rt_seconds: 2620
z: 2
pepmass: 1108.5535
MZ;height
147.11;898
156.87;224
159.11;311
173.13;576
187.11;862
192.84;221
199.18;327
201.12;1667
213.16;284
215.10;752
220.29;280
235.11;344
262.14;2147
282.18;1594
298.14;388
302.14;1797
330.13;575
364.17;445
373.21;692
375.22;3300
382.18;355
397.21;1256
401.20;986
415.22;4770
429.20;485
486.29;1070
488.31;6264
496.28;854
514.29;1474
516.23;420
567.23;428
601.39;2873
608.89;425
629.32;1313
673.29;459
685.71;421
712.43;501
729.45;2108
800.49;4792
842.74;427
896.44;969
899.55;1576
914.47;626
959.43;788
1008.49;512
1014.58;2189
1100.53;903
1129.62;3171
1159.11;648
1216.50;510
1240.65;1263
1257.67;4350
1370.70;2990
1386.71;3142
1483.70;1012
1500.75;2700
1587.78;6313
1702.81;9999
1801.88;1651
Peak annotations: 147.11 [y1 +K], 262.14 [y2 +D], 375.22 [y3 +L], 488.31 [y4 +L], 601.39 [y5 +I], 729.45 [y6 +Q], 800.49 [y7 +A], 899.55 [y8 +V], 1014.58 [y9 +D], 1129.62 [y10 +D], 1257.67 [y11 +Q], 1386.71 [y12 +E], 1500.75 [y13 +N], 1587.78 [y14 +S], 1702.81 [y15 +D], 1801.88 [y16 +V], 1008.49 [y18^2+ +VD], 201.12 [b2 +LS], 415.22 [b4 +VD], 514.29 [b5 +V], 629.32 [b6 +D], 959.43 [b9 +SNE], 712.43 [y6-NH3], 1240.65 [y11-NH3], 282.18 [b3-H2O], 397.21 [b4-H2O], 496.28 [b5-H2O], 173.13 [a2], 486.29 [a5], 159.11 [int(SV-CO)], 187.11 [int(SV)], 215.10 [int(VD)], 302.14 [int(SVD)], 330.13 [int(DVD)], 401.20 [int(SVDV)], 429.20 [int(VDVD)]
Peptide call: LSVDVDSNEQDDVAQILLDK
Confidence: 99%
Chemical formula: C93H154N24O38
Precursor error: +3.1 ppm
Backbone bonds with an ion: 17 of 19
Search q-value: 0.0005
Organism: Arabidopsis thaliana
Observed mass: 2215.092 Da
Cleavage: one end was not made by the enzyme

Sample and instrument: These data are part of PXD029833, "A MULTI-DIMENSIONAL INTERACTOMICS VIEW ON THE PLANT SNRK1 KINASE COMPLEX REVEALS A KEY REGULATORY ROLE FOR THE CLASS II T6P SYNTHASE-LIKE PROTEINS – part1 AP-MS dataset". The origin of the sample is Arabidopsis thaliana. enzyme=trypsin.